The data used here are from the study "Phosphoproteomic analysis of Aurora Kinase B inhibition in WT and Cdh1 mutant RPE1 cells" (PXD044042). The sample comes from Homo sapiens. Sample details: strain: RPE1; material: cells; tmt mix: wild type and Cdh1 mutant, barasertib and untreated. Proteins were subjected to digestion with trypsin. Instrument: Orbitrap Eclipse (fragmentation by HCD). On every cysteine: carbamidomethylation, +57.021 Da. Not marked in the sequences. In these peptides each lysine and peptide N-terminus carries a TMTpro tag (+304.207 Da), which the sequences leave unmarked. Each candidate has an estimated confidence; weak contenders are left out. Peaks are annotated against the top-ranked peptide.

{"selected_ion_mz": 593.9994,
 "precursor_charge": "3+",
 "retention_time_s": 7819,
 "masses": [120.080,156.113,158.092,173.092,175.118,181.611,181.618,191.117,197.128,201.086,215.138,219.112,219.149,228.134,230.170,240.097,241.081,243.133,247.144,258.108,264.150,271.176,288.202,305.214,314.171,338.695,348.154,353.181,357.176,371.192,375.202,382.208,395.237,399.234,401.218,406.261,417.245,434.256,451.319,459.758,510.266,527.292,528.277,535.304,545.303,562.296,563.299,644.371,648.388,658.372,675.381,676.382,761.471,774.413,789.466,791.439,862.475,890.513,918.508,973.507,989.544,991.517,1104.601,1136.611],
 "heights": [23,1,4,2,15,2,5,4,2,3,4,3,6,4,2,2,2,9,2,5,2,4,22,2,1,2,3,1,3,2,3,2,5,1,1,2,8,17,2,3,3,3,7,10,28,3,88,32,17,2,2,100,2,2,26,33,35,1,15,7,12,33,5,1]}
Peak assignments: 175.118 is y1, 288.202 is y2, 417.245 is y3, 545.303 is y4, 644.371 is y5, 791.439 is y6, 862.475 is y7, 991.517 is y8, 1104.601 is y9, 434.256 is b1, 563.299 is b2, 676.382 is b3, 789.466 is b4, 918.508 is b5, 989.544 is b6, 1136.611 is b7, 158.092 is y1-NH3, 271.176 is y2-NH3, 399.234 is y3-H2O, 527.292 is y4-H2O, 528.277 is y4-NH3, 264.150 is y4-H2O²⁺, 774.413 is y6-NH3, 973.507 is y8-H2O, 658.372 is b3-H2O, 406.261 is a1, 535.304 is a2, 648.388 is a3, 761.471 is a4, 890.513 is a5, 173.092 is internal EA-CO, 191.117 is internal AF-CO, 201.086 is internal EA, 215.138 is internal EI-CO, 219.112 is internal AF, 219.149 is internal FV-CO, 228.134 is internal VQ, 240.097 is internal QE-H2O, 243.133 is internal EI, 247.144 is internal FV, 258.108 is internal QE, 314.171 is internal IEA, 348.154 is internal EAF, 353.181 is internal QEL-H2O, 357.176 is internal VQE, 371.192 is internal QEL, 375.202 is internal FVQ, 120.080 is F immonium, 305.214 is intact tag
Candidates, best first:
  EEIIEAFVQELR, 0.99
Modified residues: only the fixed ones
Molecular formula: C74[13C]7H131N17[15N]2O25
Calculated monoisotopic mass: 1778.9739 Da
Protein: Vasodilator-stimulated phosphoprotein (VASP, P50552)
Position in protein: 364-375
Protein's organism: Homo sapiens
Neutral mass: 1778.976 Da